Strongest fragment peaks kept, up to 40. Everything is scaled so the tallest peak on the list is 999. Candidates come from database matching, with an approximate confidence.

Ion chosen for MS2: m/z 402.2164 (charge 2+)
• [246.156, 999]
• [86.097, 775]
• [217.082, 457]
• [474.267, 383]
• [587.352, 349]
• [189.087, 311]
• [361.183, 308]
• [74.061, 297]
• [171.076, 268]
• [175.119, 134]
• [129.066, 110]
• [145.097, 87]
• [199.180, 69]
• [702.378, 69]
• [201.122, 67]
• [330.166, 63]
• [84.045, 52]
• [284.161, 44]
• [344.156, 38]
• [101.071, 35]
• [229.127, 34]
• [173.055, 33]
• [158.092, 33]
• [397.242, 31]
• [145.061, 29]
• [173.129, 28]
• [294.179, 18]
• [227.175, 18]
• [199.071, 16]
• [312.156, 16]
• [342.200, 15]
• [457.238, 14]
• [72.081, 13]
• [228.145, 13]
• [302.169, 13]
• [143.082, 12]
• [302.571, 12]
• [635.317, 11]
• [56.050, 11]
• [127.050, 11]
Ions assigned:
| m/z | ion |
|---|---|
| 175.119 | y1 |
| 246.156 | y2 |
| 361.183 | y3 |
| 474.267 | y4 |
| 587.352 | y5 |
| 294.179 | y5^2 |
| 702.378 | y6 |
| 217.082 | b2 |
| 330.166 | b3 |
| 158.092 | y1-NH3 |
| 228.145 | y2-H2O |
| 229.127 | y2-NH3 |
| 344.156 | y3-NH3 |
| 457.238 | y4-NH3 |
| 199.071 | b2-H2O |
| 312.156 | b3-H2O |
| 74.061 | a1 |
| 189.087 | a2 |
| 302.169 | a3 |
| 199.180 | internal-II-CO |
| 227.175 | internal-II |
| 342.200 | internal-DII |
| 86.097 | Imm-L/I |
Candidate: TDIIDAR - confident, 99%
Modifications: none; Chemical formula: C33H58N10O13; Theoretical neutral mass: 802.4185 Da; Matched intensity: 84%; Bonds covered: 6 of 6; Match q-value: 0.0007; Source protein: Aconitate hydratase A (acnA, Q0RP21); Residues: 698-704; Measured neutral mass: 802.418 Da; Order not shown by the fragments: none

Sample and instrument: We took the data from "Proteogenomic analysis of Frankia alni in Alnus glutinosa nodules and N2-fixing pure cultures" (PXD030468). This one is from Frankia alni. Peptides were produced with trypsin as the protease. Recorded on Q Exactive HF.